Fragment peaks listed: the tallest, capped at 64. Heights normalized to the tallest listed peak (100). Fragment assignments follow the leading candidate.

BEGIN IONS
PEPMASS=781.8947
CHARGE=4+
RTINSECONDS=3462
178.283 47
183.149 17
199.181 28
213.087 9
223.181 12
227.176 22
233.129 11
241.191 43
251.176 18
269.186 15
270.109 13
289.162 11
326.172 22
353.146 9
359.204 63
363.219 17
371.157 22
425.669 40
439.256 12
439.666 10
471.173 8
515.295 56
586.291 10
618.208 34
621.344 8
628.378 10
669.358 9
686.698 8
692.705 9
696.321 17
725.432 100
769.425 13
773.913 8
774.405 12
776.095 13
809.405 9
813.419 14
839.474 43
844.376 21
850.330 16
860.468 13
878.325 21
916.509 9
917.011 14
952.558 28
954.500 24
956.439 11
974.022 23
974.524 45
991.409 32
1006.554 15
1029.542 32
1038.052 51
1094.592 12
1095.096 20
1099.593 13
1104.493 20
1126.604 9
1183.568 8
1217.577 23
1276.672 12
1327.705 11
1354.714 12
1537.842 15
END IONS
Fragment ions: 359.204 y3, 515.295 y5, 628.378 y6, 725.432 y7, 363.219 y7++, 839.474 y8, 952.558 y9, 1099.593 y10, 1327.705 y12, 1537.842 y14, 769.425 y14++, 954.500 y18++, 227.176 b2, 844.376 b7, 1104.493 b9, 1217.577 b10, 199.181 a2, 270.109 internal PDG, 326.172 internal LPD, 371.157 internal PDGT, 439.256 internal PIDI, 471.173 internal PEED, 586.291 internal PYLPD, 618.208 internal PEEDM[Oxidation]
Proposed peptides:
  ILPEEDM[Oxidation]PYLPDGTPIDIM[Oxidation]LNPLGVPSR | 0.90
Monoisotopic mass: 3123.5508 Da
Explained intensity: 47%
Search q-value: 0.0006
Neutral mass: 3123.550 Da
Order taken from the database: P3-M7, P8-Y9, P11-T14, P15-I16, D17-I18, G24-V25, P26-R28

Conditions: Cleavage enzyme: trypsin. Measured on Orbitrap Fusion Lumos.